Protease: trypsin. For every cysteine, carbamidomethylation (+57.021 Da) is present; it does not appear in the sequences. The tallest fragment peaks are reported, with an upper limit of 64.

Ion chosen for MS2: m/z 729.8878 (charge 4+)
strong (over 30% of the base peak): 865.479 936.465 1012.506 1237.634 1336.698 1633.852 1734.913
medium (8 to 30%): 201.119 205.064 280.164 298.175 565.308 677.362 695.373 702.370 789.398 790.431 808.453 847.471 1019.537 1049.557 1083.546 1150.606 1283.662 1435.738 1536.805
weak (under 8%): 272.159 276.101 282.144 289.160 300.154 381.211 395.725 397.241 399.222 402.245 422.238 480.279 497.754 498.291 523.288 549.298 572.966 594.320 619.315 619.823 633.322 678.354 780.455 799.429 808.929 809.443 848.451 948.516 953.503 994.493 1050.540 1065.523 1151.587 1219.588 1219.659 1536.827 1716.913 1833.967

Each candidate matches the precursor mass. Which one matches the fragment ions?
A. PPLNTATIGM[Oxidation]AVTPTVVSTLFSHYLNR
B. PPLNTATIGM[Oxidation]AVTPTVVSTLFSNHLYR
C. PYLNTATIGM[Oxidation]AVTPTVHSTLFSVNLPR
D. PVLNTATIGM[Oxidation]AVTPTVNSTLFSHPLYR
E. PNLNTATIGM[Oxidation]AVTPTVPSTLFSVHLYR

Select A (PPLNTATIGM[Oxidation]AVTPTVVSTLFSHYLNR).

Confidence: 99%
Explained peaks:
205.064 → internal GM[Oxidation]
272.159 → internal TIG
276.101 → internal GM[Oxidation]A
280.164 → internal VTP-H2O
282.144 → internal TPT-H2O
289.160 → y2
298.175 → internal VTP
300.154 → internal TPT
397.241 → internal PTVV
399.222 → internal VTPT
402.245 → y3
422.238 → b4
523.288 → b5
565.308 → y4
594.320 → b6
619.315 → y10++
677.362 → b7-H2O
678.354 → b7-NH3
695.373 → b7
702.370 → y5
780.455 → a8
789.398 → y6
790.431 → b8-H2O
808.453 → b8
808.929 → y14-NH3++
847.471 → b9-H2O
848.451 → b9-NH3
865.479 → b9
936.465 → y7
948.516 → b10-CH4SO
994.493 → b10-H2O
1012.506 → b10
1049.557 → y8
1065.523 → b11-H2O
1083.546 → b11
1150.606 → y9
1219.659 → b13-CH4SO
1237.634 → y10
1283.662 → b13
1336.698 → y11
1536.827 → y13
1633.852 → y14
1716.913 → y15-H2O
1734.913 → y15
1833.967 → y16